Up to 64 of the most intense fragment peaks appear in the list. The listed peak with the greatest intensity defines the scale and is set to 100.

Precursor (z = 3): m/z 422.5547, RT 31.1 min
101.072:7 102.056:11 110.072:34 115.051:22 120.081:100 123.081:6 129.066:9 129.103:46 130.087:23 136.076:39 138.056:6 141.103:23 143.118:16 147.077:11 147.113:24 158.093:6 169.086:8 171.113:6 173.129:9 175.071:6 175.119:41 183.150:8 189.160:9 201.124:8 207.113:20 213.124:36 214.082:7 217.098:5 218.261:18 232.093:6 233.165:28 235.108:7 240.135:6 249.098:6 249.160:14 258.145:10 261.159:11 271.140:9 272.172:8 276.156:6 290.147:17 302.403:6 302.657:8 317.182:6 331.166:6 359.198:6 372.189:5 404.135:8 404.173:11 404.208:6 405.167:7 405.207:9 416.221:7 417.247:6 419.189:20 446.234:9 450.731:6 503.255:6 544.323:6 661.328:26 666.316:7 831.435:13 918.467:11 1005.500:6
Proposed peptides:
1) IFSSGIK(gg)EDR | 99%
Molecular formula: C54H88N16O19 | Calculated mass: 1264.6412 Da | Precursor error: +0.9 ppm | Intensity explained: 39% | Bonds covered: 7 of 9 | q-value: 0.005 | Taxon: Homo sapiens | Cleavage: one end was not made by the enzyme | Order taken from the database: I1-F2, G5-I6
Identified fragments: immonium F 120.081 | y1 175.119 | a2 233.165 | y4 661.328 | y3 419.189 | y2 290.147 | y6 831.435 | y7 918.467 | b2 261.159 | immonium E 102.056 | internal SGI 258.145 | y6 2+ 416.221 | internal SSG-H2O 214.082 | y8 2+ 503.255 | y4 2+ 331.166 | internal SGI-H2O 240.135 | internal SSG 232.093 | y7-H2O 2+ 450.731 | y1-NH3 158.093 | y8 1005.500

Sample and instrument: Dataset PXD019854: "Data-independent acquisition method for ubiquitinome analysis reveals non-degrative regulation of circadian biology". The analysed material came from Homo sapiens. Experimental condition: strain: U2OS; material: cells; treatment: MG132 (proteasome inhibitor); dose: 10 µM; time: 4 h; medium: DMEM with 10% fetal bovine serum; extract: diGly (K-ε-GG) antibody enrichment; fraction: pool P1. Proteins were proteolysed with trypsin. Measured on Q Exactive (HCD).